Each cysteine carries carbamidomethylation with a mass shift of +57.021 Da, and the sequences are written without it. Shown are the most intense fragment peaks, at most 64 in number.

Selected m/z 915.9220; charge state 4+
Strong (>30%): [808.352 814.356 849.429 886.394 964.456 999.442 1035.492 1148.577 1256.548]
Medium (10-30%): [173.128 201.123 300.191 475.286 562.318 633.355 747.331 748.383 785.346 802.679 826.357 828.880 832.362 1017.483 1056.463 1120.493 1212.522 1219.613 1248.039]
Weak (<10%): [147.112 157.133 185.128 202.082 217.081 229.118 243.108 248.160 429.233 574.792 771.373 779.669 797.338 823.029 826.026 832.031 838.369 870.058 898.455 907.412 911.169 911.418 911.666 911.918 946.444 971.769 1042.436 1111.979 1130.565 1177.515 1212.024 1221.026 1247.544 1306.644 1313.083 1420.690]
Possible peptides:
1. SLVEPKEDEKGDDVDDPENQNSALADTDASGGLTK as its M+1 isotope: 90%
Modifications: none; Elemental formula: C149H239N41O66; Theoretical neutral mass: 3658.6606 Da; Matched intensity: 86%; Source protein: A-kinase anchor protein 12 (AKAP12, Q02952); Residues: 1691-1725; Species: Homo sapiens; Precursor neutral mass: 3659.659 Da (M+1 peak)
Annotated peaks: 147.112: y(1), 157.133: int. AL-CO, 173.128: a(2), 185.128: int. AL, 201.123: b(2), 202.082: int. NS, 217.081: int. DT, 229.118: int. VE, 243.108: int. NQ, 248.160: y(2), 300.191: b(3), 429.233: b(4), 475.286: y(5), 562.318: y(6), 574.792: y(12)(2+), 633.355: y(7), 747.331: b(20)(3+), 748.383: y(8), 771.373: b(14)(2+), 785.346: b(21)(3+), 814.356: b(22)(3+), 828.880: b(15)(2+), 849.429: y(9), 886.394: b(16)(2+), 898.455: b(8), 911.169: parent-H2O(4+), 911.418: parent-NH3(4+), 911.666: parent-NH3(4+) M+1, 911.918: parent-NH3(4+) M+2, 946.444: y(10)-H2O, 964.456: y(10), 999.442: b(18)(2+), 1017.483: y(11)-H2O, 1035.492: y(11), 1056.463: b(19)(2+), 1111.979: b(20)-NH3(2+), 1120.493: b(20)(2+), 1130.565: y(12)-H2O, 1148.577: y(12), 1177.515: b(21)(2+), 1212.024: b(22)-H2O(2+), 1212.522: b(22)-NH3(2+), 1219.613: y(13), 1221.026: b(22)(2+), 1247.544: b(23)-H2O(2+), 1248.039: b(23)-NH3(2+), 1256.548: b(23)(2+), 1306.644: y(14), 1313.083: b(24)(2+), 1420.690: y(15)

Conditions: Organism: Homo sapiens. The sample: material: cells; strain: 143B.TK- and its rho0 derivative (mixed); method: SILAC labelling, Q Exactive; silac mix: rho0 cells versus parental 143B.TK- cells; fraction: pH 3. The peptides come from proteins digested with trypsin. The data were collected using HCD fragmentation.